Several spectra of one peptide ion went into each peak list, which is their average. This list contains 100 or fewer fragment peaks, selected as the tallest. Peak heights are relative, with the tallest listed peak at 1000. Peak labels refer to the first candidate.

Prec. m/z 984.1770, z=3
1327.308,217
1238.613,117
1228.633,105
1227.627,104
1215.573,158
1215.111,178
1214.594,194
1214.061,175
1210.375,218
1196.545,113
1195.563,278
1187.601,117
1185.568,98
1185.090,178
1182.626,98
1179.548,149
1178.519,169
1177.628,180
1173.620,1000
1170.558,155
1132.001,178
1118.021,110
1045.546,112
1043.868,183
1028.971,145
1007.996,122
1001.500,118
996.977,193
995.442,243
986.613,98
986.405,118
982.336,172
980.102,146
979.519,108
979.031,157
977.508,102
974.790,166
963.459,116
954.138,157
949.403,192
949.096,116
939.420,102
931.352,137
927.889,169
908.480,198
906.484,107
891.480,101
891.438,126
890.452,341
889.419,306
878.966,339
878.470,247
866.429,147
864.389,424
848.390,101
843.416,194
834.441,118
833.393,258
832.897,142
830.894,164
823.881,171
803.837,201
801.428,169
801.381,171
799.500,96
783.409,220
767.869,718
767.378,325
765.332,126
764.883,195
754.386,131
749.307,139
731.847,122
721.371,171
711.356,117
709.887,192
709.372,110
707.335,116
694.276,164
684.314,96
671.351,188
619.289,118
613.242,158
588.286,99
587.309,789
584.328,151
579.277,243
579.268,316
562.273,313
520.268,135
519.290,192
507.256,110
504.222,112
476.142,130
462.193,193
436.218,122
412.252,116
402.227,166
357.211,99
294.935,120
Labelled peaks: 436.218: y3 +FNR | 507.256: y4 +A | 890.452: y8 | 977.508: y9 +S | 1173.620: y11 +PV | 587.309: y11++ | 709.372: y13++ +ML | 878.470: y17++ | 579.277: b5 | 694.276: b6 +D | 765.332: b7 +A | 864.389: b8 +V | 995.442: b9 +M | 1195.563: b11 +TV | 764.883: y15-NH3++ | 1177.628: y23-H2O++ | 1227.627: y24-NH3++ | 462.193: b4-H2O | 1178.519: b11-NH3 | 357.211: int(VSGI) | 878.966: y17++ iso1
Best hit: NTTYVDAVMTVPLGAMLPVSGINVAFNR
Estimated probability: 0.90
Molecular formula: C131H212N34O39S2 | Explained intensity: 30% | Bond coverage: 12 of 27 | Order not fixed by the main ion series: N1-V5, T10-V11, P12-A15, M16-L17, P18-V19, G21-V24, F26-R28

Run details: The biological material was derived from Zea mays. The experiment used CID for fragmentation.